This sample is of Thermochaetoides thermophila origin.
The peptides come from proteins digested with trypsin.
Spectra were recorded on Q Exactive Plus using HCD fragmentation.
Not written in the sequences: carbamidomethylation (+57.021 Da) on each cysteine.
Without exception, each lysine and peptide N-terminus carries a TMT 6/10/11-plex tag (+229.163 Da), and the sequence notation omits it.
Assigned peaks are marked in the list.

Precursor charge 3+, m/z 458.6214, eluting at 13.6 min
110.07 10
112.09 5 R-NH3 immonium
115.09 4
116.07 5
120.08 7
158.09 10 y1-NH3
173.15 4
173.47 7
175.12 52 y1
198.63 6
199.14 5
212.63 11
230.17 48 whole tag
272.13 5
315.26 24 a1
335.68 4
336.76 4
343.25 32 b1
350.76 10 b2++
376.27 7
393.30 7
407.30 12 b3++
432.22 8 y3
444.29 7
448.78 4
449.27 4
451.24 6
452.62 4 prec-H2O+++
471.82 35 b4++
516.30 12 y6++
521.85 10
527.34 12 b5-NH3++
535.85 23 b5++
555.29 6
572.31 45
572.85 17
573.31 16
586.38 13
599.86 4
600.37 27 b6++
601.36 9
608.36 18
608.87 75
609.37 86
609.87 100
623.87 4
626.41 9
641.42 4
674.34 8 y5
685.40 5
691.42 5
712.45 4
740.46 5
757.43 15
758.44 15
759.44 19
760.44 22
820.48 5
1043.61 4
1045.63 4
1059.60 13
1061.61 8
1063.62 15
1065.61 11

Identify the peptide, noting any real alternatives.
* LKLEQER (very strong)

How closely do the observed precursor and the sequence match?
The theoretical value, m/z 458.6221, yields a relative error of -1.5 ppm.